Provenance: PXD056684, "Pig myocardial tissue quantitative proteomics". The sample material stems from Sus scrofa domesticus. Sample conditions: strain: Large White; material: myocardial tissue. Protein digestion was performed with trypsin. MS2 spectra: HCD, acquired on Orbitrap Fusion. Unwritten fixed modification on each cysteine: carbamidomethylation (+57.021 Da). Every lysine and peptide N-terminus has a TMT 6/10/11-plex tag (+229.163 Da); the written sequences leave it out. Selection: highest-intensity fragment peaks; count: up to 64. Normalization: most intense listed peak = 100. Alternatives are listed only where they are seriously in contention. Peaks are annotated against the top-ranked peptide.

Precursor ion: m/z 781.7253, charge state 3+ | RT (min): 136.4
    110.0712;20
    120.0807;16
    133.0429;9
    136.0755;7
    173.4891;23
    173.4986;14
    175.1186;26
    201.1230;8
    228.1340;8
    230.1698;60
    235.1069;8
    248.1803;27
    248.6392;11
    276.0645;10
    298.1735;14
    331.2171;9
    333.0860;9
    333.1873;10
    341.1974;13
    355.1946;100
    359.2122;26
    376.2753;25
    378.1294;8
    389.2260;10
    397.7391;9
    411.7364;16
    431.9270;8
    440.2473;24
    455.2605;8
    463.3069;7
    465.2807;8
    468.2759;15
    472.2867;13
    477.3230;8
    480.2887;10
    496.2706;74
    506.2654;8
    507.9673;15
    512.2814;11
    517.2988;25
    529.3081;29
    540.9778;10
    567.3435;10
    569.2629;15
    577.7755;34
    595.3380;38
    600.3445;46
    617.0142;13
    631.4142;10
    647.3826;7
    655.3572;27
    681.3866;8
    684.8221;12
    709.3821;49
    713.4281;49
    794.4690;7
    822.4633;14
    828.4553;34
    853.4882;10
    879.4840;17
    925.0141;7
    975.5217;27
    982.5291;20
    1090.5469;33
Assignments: 175.1186 [y1 +R] | 472.2867 [y4 +PSI] | 529.3081 [y5 +G] | 600.3445 [y6 +A] | 713.4281 [y7 +I] | 828.4553 [y8 +D] | 975.5217 [y9 +F] | 1090.5469 [y10 +D] | 359.2122 [b1 +E] | 496.2706 [b2 +H] | 248.6392 [b2^2] | 595.3380 [b3 +V] | 298.1735 [b3^2] | 709.3821 [b4 +N] | 355.1946 [b4^2] | 822.4633 [b5 +L] | 411.7364 [b5^2] | 879.4840 [b6 +G] | 440.2473 [b6^2] | 577.7755 [b8^2 +CD] | 684.8221 [b10^2 +VD] | 455.2605 [y4-NH3] | 228.1340 [y4-NH3^2] | 512.2814 [y5-NH3] | 569.2629 [b8-NH3^2] | 331.2171 [a1] | 468.2759 [a2] | 567.3435 [a3] | 681.3866 [a4] | 794.4690 [a5] | 201.1230 [internal SI] | 276.0645 [internal CD] | 333.0860 [internal GCD] | 378.1294 [internal DFD] | 110.0712 [imm H] | 120.0807 [imm F] | 133.0429 [imm C(cam)] | 230.1698 [intact tag]
What it could be:
1. EHVNLGCDVDFDIAGPSIR | almost certain
Molecular formula: C98[13C]4H160N27[15N]O33S | Mass error: +0.5 ppm | Intensity explained: 73% | Cleavages seen: 15 of 18 | Order not shown by the fragments: C7-D8, P16-I18